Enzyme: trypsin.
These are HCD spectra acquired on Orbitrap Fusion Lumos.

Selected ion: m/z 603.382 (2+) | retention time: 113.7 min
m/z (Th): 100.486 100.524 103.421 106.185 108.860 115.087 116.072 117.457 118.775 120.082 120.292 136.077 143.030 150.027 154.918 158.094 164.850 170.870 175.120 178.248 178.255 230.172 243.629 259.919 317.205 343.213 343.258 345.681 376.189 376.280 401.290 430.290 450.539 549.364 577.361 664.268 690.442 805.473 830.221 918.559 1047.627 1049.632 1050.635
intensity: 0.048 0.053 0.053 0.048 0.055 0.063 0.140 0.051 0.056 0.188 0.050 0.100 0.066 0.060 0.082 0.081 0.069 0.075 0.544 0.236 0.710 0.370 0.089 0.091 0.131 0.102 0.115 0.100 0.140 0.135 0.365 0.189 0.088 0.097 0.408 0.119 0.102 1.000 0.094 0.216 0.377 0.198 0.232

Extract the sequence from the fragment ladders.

Precursor: m/z 603.382; charge: 2+; neutral mass: 1204.749 Da.

b series, N-terminal end first, starting from the mass of a proton (1.007):
b1 317.205: +316.198 = S with the terminal +229.16
b2 430.290: +113.085 = L/I
b3 577.361: +147.071 = F
b4 690.442: +113.081 = L/I
b5 805.473: +115.031 = D
b6 918.559: +113.086 = L/I
MH+ - H2O - last b ion: 269.19 = a gap consistent with L/I + R

Sequence with mass gaps: [TMT6plex]-SLFLDL(269.19 Da). L is written for L/I.

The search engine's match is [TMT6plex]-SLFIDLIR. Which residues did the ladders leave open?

269.19 = IR (calculated 269.185)
The whole peptide comes to 1204.738 Da, against 1204.749 measured.

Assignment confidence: secure, 99%
Identified fragments: 120.082 is immonium F, 158.094 is y1-NH3, 175.120 is y1, 230.172 is tag ion, 317.205 is b1, 376.189 is FID internal, 401.290 is y3, 430.290 is b2, 549.364 is a3, 577.361 is b3, 690.442 is b4, 805.473 is b5, 918.559 is b6